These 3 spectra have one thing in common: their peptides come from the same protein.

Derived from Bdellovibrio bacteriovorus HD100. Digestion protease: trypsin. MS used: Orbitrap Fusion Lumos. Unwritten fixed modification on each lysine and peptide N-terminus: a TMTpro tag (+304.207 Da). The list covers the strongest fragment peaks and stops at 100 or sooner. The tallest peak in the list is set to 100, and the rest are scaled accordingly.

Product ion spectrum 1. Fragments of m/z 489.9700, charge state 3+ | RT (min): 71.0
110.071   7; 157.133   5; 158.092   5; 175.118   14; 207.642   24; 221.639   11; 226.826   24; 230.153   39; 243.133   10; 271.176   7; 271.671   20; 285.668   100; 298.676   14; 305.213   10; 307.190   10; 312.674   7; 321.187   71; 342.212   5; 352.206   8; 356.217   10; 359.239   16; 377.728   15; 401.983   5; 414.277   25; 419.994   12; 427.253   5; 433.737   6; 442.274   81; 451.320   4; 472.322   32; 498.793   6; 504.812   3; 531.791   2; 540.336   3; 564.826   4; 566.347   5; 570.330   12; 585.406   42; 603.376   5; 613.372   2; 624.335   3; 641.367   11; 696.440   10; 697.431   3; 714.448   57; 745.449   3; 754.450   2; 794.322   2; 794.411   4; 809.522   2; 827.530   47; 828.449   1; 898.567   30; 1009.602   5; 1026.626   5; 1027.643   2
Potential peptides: {"HQALELLALR": 0.99}
Peak labels: 110.071 Imm-H, 158.092 y1-NH3, 175.118 y1, 221.639 b1(2+), 243.133 int(LE), 271.176 y2-NH3, 285.668 b2(2+), 305.213 whole tag, 312.674 b3-NH3(2+), 321.187 b3(2+), 342.212 y3-NH3, 356.217 int(LEL), 359.239 y3, 377.728 b4(2+), 427.253 int(ALEL), 433.737 b5-NH3(2+), 442.274 b1, 472.322 y4, 498.793 b6(2+), 504.812 y9-H2O(2+), 570.330 b2, 585.406 y5, 613.372 a3, 624.335 b3-NH3, 641.367 b3, 696.440 y6-H2O, 714.448 y6, 754.450 b4, 809.522 y7-H2O, 827.530 y7, 898.567 y8, 1009.602 y9-NH3, 1026.626 y9

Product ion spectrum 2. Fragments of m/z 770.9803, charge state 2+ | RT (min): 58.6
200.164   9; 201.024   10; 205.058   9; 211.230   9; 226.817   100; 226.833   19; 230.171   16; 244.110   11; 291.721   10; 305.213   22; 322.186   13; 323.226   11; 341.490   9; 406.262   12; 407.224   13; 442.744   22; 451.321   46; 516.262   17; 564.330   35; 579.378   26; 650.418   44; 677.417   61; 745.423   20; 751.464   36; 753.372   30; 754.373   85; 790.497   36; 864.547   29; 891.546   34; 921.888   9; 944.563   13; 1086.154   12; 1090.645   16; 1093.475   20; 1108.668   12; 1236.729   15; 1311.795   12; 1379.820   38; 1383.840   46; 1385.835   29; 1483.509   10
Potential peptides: {"TSALLTAQK": 0.99}
Peak labels: 305.213 whole tag, 406.262 b1, 451.321 y1, 564.330 b3, 579.378 y2, 650.418 y3, 677.417 b4, 751.464 y4, 790.497 b5, 864.547 y5, 891.546 b6, 1090.645 b8

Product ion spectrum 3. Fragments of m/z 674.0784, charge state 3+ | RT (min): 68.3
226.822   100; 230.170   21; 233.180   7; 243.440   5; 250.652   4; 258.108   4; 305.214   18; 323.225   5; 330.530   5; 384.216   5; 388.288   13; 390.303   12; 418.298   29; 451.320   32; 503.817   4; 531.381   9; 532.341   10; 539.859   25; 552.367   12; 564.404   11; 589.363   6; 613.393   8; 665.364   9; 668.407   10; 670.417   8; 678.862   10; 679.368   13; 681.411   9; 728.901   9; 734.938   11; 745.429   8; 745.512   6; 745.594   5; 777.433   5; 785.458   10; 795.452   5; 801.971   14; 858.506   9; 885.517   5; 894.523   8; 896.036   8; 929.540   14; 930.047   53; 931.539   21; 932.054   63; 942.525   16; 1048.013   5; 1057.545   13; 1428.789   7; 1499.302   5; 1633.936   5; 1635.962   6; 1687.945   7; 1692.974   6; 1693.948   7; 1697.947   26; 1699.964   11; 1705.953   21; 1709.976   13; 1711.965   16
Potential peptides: {"ILKDFNETK": 0.99}
Peak labels: 305.214 whole tag, 390.303 a1, 418.298 b1, 451.320 y1, 531.381 b2, 539.859 b4(2+), 552.367 y2, 613.393 b5(2+), 668.407 prec-NH3(3+), 670.417 b6(2+), 681.411 y3, 734.938 b7(2+), 745.429 y7(2+), 785.458 b8(2+), 795.452 y4, 801.971 y8(2+), 942.525 y5, 1057.545 y6

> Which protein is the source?
Putative helicase/SNF2 family domain protein (Bd1666, Q6MMG5).

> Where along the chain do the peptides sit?
TSALLTAQK (357-365), HQALELLALR (813-822), ILKDFNETK (1212-1220).

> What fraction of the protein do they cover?
They account for 28 of the protein's 1330 residues (2%).